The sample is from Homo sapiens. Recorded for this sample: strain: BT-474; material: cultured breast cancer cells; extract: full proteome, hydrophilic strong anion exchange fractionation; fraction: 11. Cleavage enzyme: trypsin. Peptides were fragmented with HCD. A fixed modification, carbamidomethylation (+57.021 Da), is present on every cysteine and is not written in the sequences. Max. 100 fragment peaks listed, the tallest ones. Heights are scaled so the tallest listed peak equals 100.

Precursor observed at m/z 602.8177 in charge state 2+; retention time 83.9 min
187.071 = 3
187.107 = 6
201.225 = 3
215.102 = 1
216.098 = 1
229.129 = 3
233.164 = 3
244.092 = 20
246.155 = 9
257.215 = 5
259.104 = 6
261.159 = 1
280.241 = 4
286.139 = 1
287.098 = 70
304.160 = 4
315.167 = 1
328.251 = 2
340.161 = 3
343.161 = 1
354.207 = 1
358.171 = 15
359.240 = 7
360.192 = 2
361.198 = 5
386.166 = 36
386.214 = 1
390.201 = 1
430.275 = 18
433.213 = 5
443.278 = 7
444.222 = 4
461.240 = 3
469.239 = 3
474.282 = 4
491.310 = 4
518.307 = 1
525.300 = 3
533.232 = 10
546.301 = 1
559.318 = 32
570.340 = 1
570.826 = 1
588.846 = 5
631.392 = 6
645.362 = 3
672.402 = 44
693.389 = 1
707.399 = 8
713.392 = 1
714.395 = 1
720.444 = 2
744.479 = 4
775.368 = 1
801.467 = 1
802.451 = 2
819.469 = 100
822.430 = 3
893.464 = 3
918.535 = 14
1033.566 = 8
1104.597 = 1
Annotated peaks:
187.071,internal-AD
187.107,internal-DV-CO
215.102,internal-DV
229.129,y2-NH3+
233.164,internal-FL-CO
246.155,y2+
259.104,a3+
261.159,internal-FL
286.139,internal-ADV
287.098,b3+
358.171,a4+
359.240,y3+
386.166,b4+
390.201,internal-FLE
430.275,y4+
461.240,internal-FLEA
533.232,b5+
559.318,y5+
672.402,y6+
801.467,y7-H2O+
802.451,y7-NH3+
819.469,y7+
918.535,y8+
1033.566,y9+
1104.597,y10+
Potential peptides:
1. (carb)-GADVFLEALAR: 0.99
Theoretical neutral mass: 1203.6248 Da; Error: -3.3 ppm; Explained intensity: 76%; Backbone bonds with an ion: 9 of 10; Source protein: Glycogen [starch] synthase, muscle (GYS1, P13807); Protein positions: 338-348; Organism: Homo sapiens; Precursor neutral mass: 1203.621 Da; Residues the ladder does not order: A10-R11